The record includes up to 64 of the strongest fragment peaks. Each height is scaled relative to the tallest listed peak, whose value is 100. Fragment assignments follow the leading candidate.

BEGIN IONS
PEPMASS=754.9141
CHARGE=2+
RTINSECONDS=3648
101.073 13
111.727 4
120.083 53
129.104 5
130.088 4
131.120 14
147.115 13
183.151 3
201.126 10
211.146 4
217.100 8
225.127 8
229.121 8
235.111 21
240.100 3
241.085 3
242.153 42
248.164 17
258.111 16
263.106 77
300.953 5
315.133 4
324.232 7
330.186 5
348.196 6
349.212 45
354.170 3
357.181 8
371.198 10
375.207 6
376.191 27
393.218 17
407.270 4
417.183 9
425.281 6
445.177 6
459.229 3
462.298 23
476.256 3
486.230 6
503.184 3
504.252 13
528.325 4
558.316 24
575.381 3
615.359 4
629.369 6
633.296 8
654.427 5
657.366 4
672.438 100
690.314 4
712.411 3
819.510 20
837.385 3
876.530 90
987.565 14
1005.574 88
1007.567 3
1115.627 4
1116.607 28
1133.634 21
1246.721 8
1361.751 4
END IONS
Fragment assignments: y1 at 147.12 | y2 at 248.16 | y3 at 349.21 | y4 at 462.30 | y5 at 575.38 | y6 at 672.44 | y7 at 819.51 | y8 at 876.53 | y9 at 1005.57 | y10 at 1133.63 | y11 at 1246.72 | y12 at 1361.75 | b2 at 263.11 | b3 at 376.19 | b4 at 504.25 | b5 at 633.30 | b6 at 690.31 | b7 at 837.39 | y1-H2O at 129.10 | y1-NH3 at 130.09 | y6-H2O at 654.43 | y9-H2O at 987.57 | y10-H2O at 1115.63 | y10-NH3 at 1116.61 | y10-H2O 2+ at 558.32 | a2 at 235.11 | a3 at 348.20 | a4 at 476.26 | int. PL-CO at 183.15 | int. DL-CO at 201.13 | int. PL at 211.15 | int. DL at 229.12 | int. QE-H2O at 240.10 | int. LQ at 242.15 | int. QE at 258.11 | int. QEG at 315.13 | int. PLL at 324.23 | int. DLQ at 357.18 | int. LQE at 371.20 | int. PLLT at 425.28 | imm Q at 101.07 | imm F at 120.08
First choice: FDLQEGFPLLTTK
Conf.: 99%
Modifications: none; Formula: C71H109N15O21; Backbone bonds with an ion: 12 of 12; Neutral mass: 1507.814 Da

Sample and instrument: The sample: material: bacterial cells; medium: meat simulation medium; time: exponential growth phase. Protease used: trypsin. Run on Q Exactive HF-X, fragmented with HCD.